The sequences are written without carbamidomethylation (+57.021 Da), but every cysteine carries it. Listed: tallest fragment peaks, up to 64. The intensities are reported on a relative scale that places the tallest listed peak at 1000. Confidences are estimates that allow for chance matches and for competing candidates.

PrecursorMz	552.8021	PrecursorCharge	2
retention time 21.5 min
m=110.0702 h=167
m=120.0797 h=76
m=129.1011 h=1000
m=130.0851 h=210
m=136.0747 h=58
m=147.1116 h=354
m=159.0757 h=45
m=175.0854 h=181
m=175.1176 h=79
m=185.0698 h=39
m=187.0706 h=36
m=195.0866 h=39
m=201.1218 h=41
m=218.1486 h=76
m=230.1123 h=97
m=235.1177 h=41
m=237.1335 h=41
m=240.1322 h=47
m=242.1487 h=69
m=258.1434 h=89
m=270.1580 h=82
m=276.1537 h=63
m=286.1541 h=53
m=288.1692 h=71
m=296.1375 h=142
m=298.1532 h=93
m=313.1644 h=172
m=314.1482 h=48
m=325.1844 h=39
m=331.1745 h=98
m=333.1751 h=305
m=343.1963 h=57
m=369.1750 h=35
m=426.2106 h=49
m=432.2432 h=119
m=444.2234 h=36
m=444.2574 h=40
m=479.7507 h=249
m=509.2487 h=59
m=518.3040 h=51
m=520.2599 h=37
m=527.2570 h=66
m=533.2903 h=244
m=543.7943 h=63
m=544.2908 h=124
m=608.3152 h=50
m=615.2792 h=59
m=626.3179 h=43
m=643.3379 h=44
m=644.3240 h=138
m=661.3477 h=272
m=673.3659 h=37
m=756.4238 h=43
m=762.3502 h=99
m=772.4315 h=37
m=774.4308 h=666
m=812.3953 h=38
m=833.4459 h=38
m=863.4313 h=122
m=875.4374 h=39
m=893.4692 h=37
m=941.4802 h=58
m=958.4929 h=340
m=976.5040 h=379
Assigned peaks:
mz,ion
147.1116,y1 +K
276.1537,y2 +E
333.1751,y3 +G
432.2432,y4 +V
533.2903,y5 +T
661.3477,y6 +Q
774.4308,y7 +L
976.5040,y8 +W[+15.9949]
331.1745,b2 +KW[+15.9949]
444.2574,b3 +L
673.3659,b5 +QT
772.4315,b6 +V
958.4929,b8 +GE
479.7507,b8^2+
129.1011,y1-H2O
130.0851,y1-NH3
258.1434,y2-H2O
643.3379,y6-H2O
644.3240,y6-NH3
756.4238,y7-H2O
313.1644,b2-H2O
314.1482,b2-NH3
543.7943,precursor-H2O^2+
544.2908,precursor-NH3^2+
159.0757,GE-CO internal
187.0706,GE internal
201.1218,TV internal
230.1123,QT internal
242.1487,LQ internal
325.1844,LQT-H2O internal
343.1963,LQT internal
444.2234,W[+15.9949]LQ internal
Suggested sequence: KW[+15.9949]LQTVGEK
Chance of being right: 90%
Calculated monoisotopic mass: 1103.5975 Da
Error: -7.1 ppm
Share of listed intensity explained: 72%
Backbone bonds with an ion: 8 of 8
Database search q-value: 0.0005
Taxon: Flavobacterium johnsoniae
Precursor neutral mass: 1103.590 Da
Residues whose order the peaks leave open: none

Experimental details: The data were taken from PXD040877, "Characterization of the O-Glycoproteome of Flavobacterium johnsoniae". The sample is from Flavobacterium johnsoniae UW101. Sample conditions: strain: UW101; material: soluble fraction; extract: SDS-PAGE gel bands, trypsin digest. Proteolysis was carried out with trypsin. Data were collected on Orbitrap Fusion Lumos.